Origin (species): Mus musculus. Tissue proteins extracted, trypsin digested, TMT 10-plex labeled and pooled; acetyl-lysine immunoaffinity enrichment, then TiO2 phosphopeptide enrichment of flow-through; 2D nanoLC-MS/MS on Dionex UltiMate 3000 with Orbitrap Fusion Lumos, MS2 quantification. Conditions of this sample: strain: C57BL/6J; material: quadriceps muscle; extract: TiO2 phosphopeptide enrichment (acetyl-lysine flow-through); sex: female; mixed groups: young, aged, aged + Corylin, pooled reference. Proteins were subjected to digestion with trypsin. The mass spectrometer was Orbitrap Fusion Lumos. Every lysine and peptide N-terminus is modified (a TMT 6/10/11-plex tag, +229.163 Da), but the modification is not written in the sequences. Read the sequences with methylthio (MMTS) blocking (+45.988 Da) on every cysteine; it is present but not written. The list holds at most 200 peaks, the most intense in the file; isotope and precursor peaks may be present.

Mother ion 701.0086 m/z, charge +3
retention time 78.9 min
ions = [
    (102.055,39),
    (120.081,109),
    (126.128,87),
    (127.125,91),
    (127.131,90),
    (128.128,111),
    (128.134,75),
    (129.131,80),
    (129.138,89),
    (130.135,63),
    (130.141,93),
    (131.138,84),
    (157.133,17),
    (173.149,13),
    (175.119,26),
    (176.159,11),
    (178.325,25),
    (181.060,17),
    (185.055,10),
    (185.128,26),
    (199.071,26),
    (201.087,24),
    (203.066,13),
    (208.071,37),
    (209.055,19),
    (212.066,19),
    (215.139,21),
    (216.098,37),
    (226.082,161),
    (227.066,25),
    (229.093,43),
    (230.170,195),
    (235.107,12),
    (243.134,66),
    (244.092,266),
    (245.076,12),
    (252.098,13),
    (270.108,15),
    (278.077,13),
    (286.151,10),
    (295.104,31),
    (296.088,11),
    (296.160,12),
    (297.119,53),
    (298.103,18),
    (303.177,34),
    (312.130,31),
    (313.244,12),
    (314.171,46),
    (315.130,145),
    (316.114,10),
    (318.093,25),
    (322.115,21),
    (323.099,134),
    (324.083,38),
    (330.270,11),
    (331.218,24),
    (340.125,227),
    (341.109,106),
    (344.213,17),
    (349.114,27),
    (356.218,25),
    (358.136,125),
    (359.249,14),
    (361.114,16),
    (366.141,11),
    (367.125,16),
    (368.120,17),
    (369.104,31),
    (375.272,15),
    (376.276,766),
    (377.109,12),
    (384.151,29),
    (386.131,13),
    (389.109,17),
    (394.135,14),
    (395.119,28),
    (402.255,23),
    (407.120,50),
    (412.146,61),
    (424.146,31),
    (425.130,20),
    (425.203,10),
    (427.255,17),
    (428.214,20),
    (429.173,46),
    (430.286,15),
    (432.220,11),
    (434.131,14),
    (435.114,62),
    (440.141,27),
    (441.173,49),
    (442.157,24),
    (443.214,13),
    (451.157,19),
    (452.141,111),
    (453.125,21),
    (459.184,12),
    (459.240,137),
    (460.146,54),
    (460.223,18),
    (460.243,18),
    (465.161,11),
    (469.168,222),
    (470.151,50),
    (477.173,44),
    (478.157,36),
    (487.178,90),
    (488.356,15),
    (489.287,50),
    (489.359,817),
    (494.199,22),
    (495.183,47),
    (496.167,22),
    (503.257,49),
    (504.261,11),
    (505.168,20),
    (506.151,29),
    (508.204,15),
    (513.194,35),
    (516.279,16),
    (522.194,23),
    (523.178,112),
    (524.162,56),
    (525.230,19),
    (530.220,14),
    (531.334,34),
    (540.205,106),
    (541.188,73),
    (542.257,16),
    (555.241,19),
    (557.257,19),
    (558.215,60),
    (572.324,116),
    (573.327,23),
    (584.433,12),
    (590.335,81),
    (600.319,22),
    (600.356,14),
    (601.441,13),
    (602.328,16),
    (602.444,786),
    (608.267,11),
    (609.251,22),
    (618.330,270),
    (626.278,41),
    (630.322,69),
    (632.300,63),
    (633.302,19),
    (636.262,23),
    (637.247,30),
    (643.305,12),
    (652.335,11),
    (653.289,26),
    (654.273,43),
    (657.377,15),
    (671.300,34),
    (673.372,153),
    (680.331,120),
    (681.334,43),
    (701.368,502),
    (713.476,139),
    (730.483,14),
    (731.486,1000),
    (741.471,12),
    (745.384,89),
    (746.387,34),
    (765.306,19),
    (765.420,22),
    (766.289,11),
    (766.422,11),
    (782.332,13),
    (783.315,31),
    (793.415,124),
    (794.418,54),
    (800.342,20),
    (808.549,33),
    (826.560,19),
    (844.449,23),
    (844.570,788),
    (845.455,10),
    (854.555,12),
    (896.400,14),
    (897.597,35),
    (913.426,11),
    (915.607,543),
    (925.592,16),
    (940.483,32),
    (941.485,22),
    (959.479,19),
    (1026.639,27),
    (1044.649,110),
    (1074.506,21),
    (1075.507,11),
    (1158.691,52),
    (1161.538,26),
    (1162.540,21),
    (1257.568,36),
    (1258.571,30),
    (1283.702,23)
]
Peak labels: y1 = 175.119, y2 = 303.177, y3 = 432.220, y4 = 503.257, y5 = 632.300, y6 = 745.384, y7 = 844.449, y8 = 959.479, y9 = 1074.506, y10 = 1161.538, b2 = 430.286, b3 = 531.334, b4 = 680.331, b5 = 793.415, b6 = 940.483, b9 = 1257.568, y2-NH3 = 286.151, a4 = 652.335, a5 = 765.420, imm E = 102.055, imm F = 120.081, tag ion = 230.170, reporter = 126.128, reporter = 127.125, reporter = 127.131, reporter = 128.128, reporter = 128.134, reporter = 129.131, reporter = 129.138, reporter = 130.135, reporter = 130.141, reporter = 131.138, y4 M+1 = 504.261, y5 M+1 = 633.302, b4 M+1 = 681.334, y6 M+1 = 746.387, a5 M+1 = 766.422, b5 M+1 = 794.418, y7 M+1 = 845.455, b6 M+1 = 941.485, y9 M+1 = 1075.507, y10 M+1 = 1162.540, b9 M+1 = 1258.571
Candidate sequences:
1. SLTCLFSDDVLEAEQR	high, 90%
Modified residues: only the fixed ones; Formula: C86[13C]4H146N21[15N]O31S2; Mass error: -1.5 ppm; Intensity explained: 17%; Protein's organism: Mus musculus; Measured neutral mass: 2100.004 Da; Specificity: one end was not made by the enzyme; Stretches of unproven order: S1-L2